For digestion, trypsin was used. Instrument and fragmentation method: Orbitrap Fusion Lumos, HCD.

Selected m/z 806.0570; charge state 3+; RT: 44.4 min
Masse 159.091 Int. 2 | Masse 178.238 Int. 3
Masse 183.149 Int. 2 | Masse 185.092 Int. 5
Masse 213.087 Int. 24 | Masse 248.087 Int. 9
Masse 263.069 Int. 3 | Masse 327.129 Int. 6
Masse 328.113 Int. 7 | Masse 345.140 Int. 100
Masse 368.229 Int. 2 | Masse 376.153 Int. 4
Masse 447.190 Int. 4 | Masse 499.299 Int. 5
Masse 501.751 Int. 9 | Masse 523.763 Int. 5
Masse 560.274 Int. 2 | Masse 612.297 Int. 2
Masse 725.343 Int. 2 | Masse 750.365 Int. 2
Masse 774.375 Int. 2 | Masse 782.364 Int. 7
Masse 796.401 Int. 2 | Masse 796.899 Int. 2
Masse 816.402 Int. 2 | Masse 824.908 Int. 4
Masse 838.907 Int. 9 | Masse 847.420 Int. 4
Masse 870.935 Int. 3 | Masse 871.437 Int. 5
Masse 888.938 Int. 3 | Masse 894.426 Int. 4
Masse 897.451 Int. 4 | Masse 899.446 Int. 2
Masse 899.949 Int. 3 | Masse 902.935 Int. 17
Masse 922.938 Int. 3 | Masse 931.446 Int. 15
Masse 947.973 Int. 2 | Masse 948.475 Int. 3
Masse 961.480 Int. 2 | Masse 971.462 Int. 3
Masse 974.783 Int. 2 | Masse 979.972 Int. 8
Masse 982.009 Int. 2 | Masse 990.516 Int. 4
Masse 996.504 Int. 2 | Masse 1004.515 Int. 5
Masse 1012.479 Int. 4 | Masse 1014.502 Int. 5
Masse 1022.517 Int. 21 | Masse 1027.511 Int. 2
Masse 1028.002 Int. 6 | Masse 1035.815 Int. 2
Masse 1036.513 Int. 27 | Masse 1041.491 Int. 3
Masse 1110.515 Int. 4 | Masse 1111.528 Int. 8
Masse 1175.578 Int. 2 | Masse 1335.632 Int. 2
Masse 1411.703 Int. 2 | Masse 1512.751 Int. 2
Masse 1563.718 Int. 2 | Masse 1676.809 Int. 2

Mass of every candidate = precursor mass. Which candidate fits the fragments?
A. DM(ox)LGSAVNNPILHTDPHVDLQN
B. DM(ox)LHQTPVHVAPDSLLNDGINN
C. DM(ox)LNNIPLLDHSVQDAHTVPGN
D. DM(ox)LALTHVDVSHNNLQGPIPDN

Option D: DM(ox)LALTHVDVSHNNLQGPIPDN. Number of matched b and y ions: 2 for A, 2 for B, 2 for C and 19 for D.

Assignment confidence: almost certain
Annotation:
| m/z | ion |
|---|---|
| 185.092 | internal PD-28 |
| 213.087 | internal PD |
| 248.087 | y2 |
| 263.069 | b2 |
| 327.129 | y3-18 |
| 328.113 | y3-17 |
| 345.140 | y3 |
| 376.153 | b3 |
| 447.190 | b4 |
| 560.274 | b5 |
| 612.297 | y6 |
| 725.343 | b13(2+) |
| 782.364 | b14(2+) |
| 838.907 | b15(2+) |
| 894.426 | b16-17(2+) |
| 897.451 | b8 |
| 902.935 | b16(2+) |
| 922.938 | b17-17(2+) |
| 931.446 | b17(2+) |
| 948.475 | b9-64 |
| 971.462 | b18-17(2+) |
| 979.972 | b18(2+) |
| 1012.479 | b9 |
| 1027.511 | b19-18(2+) |
| 1028.002 | b19-17(2+) |
| 1036.513 | b19(2+) |
| 1335.632 | b12 |
| 1563.718 | b14 |
| 1676.809 | b15 |